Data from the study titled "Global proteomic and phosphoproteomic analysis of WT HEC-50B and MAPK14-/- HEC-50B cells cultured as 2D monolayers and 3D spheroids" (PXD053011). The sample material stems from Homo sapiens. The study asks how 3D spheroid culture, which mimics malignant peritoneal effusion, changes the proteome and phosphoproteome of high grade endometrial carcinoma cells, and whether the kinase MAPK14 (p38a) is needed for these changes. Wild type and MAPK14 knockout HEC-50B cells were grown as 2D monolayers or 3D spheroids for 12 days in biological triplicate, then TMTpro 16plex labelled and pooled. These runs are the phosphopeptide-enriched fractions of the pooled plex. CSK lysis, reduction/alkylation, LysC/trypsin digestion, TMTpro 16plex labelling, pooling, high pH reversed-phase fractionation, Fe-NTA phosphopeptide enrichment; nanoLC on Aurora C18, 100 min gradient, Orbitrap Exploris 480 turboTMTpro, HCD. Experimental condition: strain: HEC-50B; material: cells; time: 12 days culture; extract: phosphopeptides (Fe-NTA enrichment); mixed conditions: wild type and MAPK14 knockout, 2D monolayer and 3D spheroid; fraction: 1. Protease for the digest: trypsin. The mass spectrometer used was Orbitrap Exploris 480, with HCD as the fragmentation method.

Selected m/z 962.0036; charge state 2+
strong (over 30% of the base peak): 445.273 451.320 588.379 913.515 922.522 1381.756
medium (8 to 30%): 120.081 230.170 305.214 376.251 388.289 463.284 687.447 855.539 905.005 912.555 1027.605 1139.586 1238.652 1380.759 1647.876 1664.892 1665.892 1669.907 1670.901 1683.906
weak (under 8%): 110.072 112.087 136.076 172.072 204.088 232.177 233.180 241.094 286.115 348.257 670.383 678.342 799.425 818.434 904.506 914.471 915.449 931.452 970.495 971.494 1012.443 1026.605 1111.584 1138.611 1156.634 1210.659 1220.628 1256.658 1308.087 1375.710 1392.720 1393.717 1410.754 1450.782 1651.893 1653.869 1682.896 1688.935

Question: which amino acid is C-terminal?
K (lysine).

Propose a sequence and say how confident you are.
[+304.2071]-AS[+79.9663]PQENGPAVHK[+304.2071]
Confidence: confident, 99%

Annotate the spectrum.
445.273 → b(2)-H3PO4
588.379 → y(2)
451.320 → y(1)
305.214 → tag ion
376.251 → b(1)
912.555 → y(6)
687.447 → y(3)
855.539 → y(5)
1380.759 → y(10)
110.072 → imm(H)
971.494 → b(7)-H3PO4 iso1
799.425 → b(5)-H3PO4
1026.605 → y(7)
970.495 → b(7)-H3PO4
348.257 → a(1)
1138.611 → y(8)-NH3
670.383 → b(4)-H3PO4

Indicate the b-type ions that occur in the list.
b1.